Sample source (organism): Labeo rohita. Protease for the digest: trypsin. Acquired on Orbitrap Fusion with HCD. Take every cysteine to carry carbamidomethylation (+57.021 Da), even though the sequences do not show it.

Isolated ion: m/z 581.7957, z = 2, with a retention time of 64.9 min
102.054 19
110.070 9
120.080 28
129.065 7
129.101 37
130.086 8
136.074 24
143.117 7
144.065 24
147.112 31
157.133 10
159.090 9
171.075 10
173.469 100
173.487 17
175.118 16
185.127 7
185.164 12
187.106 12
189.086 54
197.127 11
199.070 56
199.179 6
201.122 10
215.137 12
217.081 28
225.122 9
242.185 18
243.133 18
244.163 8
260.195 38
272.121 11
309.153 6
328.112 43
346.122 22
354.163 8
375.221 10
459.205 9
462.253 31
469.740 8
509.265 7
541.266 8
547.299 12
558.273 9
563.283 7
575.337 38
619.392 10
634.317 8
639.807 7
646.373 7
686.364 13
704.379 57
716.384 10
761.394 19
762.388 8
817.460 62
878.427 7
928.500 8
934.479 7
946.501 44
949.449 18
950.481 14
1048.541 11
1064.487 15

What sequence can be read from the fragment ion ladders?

Precursor m/z = 581.7957, charge = 2+, neutral mass = 1161.577 Da.

y ions, from the C-terminus, starting at water plus a proton (19.018):
y1 147.112: +128.094 = K
y2 260.195: +113.083 = L/I
y3 375.221: +115.026 = D
y4 462.253: +87.032 = S
y5 575.337: +113.084 = L/I
y6 704.379: +129.042 = E
y7 817.460: +113.081 = L/I
y8 946.501: +129.041 = E
MH+ exceeds the last y ion by 216.08, corresponding to a gap, perhaps D + T, or E + S

b series, N-terminal end first, starting from the mass of a proton (1.007):
b2 217.081: +216.074 = a gap, perhaps D + T, or E + S
b3 346.122: +129.041 = E
b4 459.205: +113.083 = L/I

Partial sequence: [gap 216.074]ELELSDLK. L is written for L/I.

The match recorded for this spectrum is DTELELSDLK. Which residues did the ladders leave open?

Gap 216.074 -> DT (216.075)
The whole peptide comes to 1161.576 Da, against 1161.577 measured.

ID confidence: confident
Fragment annotation: y1+ = 147.112, y2+ = 260.195, y3+ = 375.221, y4+ = 462.253, y5+ = 575.337, y6+ = 704.379, y7+ = 817.460, y8+ = 946.501, b2+ = 217.081, b3+ = 346.122, b4+ = 459.205, y1-H2O+ = 129.101, y1-NH3+ = 130.086, y2-H2O+ = 242.185, y6-H2O+ = 686.364, y8-H2O+ = 928.500, b2-H2O+ = 199.070, b3-H2O+ = 328.112, a2+ = 189.086, int LS = 201.122, int EL-CO = 215.137, int EL-H2O = 225.122, int EL = 243.133, imm E = 102.054
Another precursor seems to contribute: VDGMDVLCVR/2 at m/z 582.28, with y1+ = 175.118, b3+ = 272.121, y4+ = 547.299, y6+ = 761.394, y8+ = 949.449